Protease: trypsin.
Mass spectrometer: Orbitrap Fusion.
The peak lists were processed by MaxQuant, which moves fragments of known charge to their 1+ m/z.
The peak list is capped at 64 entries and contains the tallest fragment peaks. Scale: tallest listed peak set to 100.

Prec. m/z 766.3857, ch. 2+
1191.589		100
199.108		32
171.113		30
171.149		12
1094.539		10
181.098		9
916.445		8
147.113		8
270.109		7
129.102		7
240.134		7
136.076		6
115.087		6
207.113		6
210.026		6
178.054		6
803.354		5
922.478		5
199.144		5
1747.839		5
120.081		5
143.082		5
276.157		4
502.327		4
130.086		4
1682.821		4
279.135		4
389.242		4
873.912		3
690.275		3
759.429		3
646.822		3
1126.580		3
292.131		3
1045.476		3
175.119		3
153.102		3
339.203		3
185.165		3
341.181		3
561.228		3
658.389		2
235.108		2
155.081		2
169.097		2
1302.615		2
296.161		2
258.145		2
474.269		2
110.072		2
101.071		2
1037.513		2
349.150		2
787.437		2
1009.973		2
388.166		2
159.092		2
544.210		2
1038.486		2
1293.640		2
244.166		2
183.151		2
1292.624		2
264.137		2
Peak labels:
  147.113 y1
  276.157 y2
  389.242 y3
  502.327 y4
  759.429 y6
  922.478 y7
  1037.513 y8
  1094.539 y9
  1191.589 y10
  1292.624 y11
  646.822 y11++
  143.082 b2
  240.134 b3
  341.181 b4
  129.102 y1-H2O
  130.086 y1-NH3
  258.145 y2-H2O
  115.087 a2
  155.081 int. PG
  169.097 int. AP
  171.113 int. PT-CO
  181.098 int. PT-H2O
  199.108 int. PT
  264.137 int. YQ-CO
  270.109 int. PGD
  292.131 int. YQ
  296.161 int. PTP
  561.228 int. PGDYQ
  690.275 int. PGDYQE
  101.071 imm Q
  136.076 imm Y
Sequence: AAPTPGDYQELLEK (99%)
Calculated monoisotopic mass: 1530.7566 Da; Precursor mass error: +0.2 ppm; Explained intensity: 71%; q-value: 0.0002; Observed mass: 1530.757 Da; Order not fixed by the main ion series: Q9-E10